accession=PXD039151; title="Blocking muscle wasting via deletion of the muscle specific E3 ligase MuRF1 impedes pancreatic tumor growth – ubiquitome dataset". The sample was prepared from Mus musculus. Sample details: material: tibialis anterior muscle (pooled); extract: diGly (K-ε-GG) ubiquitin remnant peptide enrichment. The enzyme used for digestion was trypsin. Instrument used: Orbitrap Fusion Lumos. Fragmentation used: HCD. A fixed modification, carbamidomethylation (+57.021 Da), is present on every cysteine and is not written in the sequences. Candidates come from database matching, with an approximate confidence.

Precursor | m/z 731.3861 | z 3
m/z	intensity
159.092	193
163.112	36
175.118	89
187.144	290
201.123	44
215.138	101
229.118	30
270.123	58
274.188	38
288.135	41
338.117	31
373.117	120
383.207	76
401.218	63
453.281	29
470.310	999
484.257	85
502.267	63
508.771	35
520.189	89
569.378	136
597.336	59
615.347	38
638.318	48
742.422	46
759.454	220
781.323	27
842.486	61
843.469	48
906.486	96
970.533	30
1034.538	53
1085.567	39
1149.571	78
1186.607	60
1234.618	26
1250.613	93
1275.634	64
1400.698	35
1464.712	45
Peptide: TLWTILDVTDQM(+15.99)W(+3.99)VPVVR 90%
Modifications: oxidation on M12 and oxidation to kynurenine on W13
Chemical formula: C100H158N24O29S
Monoisotopic mass: 2191.1347 Da
Cleavages seen: 15 of 17
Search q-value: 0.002
Protein match: Phosphoglycerate mutase 2 (Pgam2, O70250)
Protein positions: 66-83
Fragment annotation:
159.092	193	immonium W
163.112	36	?
175.118	89	y1+
187.144	290	a2+
201.123	44	internal VT
215.138	101	b2+
229.118	30	internal LD
270.123	58	internal WT-H2O
274.188	38	y2+
288.135	41	internal WT
338.117	31	internal M(+15.99)W(+3.99)
373.117	120	?
383.207	76	b3-H2O+
401.218	63	b3+
453.281	29	y4-NH3+
470.310	999	y4+
484.257	85	b4-H2O+
502.267	63	b4+
508.771	35	?
520.189	89	?
569.378	136	y5+
597.336	59	b5-H2O+
615.347	38	b5+
638.318	48	?
742.422	46	y6-NH3+
759.454	220	y6+
781.323	27	?
842.486	61	y7-CH4SO+
843.469	48	b7+
906.486	96	y7+
970.533	30	?
1034.538	53	y8+
1085.567	39	y9-CH4SO+
1149.571	78	y9+
1186.607	60	?
1234.618	26	?
1250.613	93	y10+
1275.634	64	?
1400.698	35	?
1464.712	45	y12+